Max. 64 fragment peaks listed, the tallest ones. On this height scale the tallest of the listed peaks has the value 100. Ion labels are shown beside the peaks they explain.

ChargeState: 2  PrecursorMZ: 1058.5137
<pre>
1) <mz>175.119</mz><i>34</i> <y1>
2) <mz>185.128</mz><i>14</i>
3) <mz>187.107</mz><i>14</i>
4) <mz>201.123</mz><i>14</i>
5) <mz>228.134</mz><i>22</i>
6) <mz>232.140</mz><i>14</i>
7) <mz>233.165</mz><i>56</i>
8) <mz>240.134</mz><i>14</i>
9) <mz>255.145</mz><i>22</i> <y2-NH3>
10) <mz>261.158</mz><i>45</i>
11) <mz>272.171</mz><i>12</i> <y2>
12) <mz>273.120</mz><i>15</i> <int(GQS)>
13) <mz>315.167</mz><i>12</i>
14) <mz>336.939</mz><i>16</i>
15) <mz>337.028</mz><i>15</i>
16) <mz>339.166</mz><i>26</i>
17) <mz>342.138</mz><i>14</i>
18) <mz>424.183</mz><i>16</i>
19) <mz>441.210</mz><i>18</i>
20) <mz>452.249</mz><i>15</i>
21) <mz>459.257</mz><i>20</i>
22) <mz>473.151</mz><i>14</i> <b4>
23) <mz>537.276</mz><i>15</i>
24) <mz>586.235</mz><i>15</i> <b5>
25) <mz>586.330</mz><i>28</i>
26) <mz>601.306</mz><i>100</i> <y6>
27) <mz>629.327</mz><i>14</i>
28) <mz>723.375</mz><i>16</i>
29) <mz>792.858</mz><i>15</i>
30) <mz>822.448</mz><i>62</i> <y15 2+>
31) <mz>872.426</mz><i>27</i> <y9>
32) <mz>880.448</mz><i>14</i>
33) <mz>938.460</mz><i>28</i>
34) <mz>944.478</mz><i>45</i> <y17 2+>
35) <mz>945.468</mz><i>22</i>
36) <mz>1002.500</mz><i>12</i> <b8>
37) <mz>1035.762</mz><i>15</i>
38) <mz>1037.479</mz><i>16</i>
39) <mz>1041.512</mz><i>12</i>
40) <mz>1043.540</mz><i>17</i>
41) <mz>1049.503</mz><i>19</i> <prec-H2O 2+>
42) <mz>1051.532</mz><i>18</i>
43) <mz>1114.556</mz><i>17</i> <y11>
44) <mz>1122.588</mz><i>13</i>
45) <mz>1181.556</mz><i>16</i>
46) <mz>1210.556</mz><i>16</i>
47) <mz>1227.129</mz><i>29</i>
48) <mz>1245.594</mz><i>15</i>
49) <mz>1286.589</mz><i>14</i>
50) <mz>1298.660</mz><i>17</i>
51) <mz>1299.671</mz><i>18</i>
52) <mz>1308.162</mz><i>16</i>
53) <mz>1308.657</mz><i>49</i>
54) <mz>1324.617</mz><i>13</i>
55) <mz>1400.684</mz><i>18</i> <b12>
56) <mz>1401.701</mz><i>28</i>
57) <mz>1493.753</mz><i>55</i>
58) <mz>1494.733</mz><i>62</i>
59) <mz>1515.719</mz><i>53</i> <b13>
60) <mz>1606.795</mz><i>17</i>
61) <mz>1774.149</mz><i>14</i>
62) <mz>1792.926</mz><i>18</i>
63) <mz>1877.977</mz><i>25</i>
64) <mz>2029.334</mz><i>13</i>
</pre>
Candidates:
  (ac)-ADEDLIFRLEGVDGGQSPR, 0.99
Theoretical neutral mass: 2115.0233 Da; Error: -4.9 ppm; Explained intensity: 31%; Bond coverage: 9 of 18; Source protein: Eukaryotic elongation factor 2 kinase (EEF2K, O00418); Species: Homo sapiens

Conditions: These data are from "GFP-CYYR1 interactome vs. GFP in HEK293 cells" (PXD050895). The sample was taken from Homo sapiens. Recorded for this sample: strain: HEK293; material: cell lysate; extract: GFP-Trap affinity pull-down. Enzymatic digestion was performed using trypsin. The spectra come from Q Exactive HF-X, and fragmentation was by HCD.